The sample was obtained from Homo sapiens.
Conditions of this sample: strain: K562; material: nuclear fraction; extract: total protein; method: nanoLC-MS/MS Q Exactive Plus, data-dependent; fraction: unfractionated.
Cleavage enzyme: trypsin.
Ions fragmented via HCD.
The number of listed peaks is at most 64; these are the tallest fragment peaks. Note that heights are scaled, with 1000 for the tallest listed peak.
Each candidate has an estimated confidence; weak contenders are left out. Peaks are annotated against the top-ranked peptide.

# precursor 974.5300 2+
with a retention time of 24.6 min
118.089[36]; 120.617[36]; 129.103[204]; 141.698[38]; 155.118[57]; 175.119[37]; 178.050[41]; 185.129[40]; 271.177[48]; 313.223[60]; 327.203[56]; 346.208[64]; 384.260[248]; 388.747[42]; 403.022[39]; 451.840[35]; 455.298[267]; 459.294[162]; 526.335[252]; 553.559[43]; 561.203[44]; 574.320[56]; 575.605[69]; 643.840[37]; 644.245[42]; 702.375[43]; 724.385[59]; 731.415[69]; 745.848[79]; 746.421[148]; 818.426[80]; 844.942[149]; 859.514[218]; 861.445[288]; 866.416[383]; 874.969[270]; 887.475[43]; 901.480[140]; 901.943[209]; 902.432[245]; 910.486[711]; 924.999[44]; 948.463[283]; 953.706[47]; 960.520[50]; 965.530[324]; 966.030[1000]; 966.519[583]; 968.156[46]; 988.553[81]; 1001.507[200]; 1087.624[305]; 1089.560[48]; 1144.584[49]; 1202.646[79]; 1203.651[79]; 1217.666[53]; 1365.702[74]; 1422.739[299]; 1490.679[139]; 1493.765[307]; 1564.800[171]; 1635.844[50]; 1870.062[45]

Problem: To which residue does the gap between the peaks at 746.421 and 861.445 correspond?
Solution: The match is aspartate (D): gap 115.024, residue mass 115.027.

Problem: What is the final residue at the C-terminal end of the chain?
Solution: Lysine, K.

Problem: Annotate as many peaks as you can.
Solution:
m/z 731.415: y6
m/z 859.514: y7
m/z 988.553: y8
m/z 1087.624: y9
m/z 1202.646: y10
m/z 1365.702: y11
m/z 1422.739: y12
m/z 1493.765: y13
m/z 1564.800: y14
m/z 1635.844: y15
m/z 818.426: y15^2
m/z 874.969: y16^2
m/z 910.486: y17^2
m/z 313.223: b3
m/z 384.260: b4
m/z 455.298: b5
m/z 526.335: b6
m/z 746.421: b8
m/z 861.445: b9
m/z 960.520: b10
m/z 1089.560: b11
m/z 1217.666: b12
m/z 844.942: b16^2
m/z 901.480: b17^2
m/z 129.103: y1-18
m/z 965.530: parent-18^2
m/z 966.030: parent-17^2
m/z 185.129: int AL
m/z 327.203: int ALAA
m/z 1203.651: y10 13C

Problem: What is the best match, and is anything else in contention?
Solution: KALAAAGYDVEKNNSRIK
P(correct): 99%
Alternative assignments: none close

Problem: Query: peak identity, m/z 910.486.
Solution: m/z 910.486 corresponds to y17^2, i.e. the last 17 residues (ALAAAGYDVEKNNSRIK), charge 2+.

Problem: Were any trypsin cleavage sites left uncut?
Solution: missed=3; after K1, K12 and R16.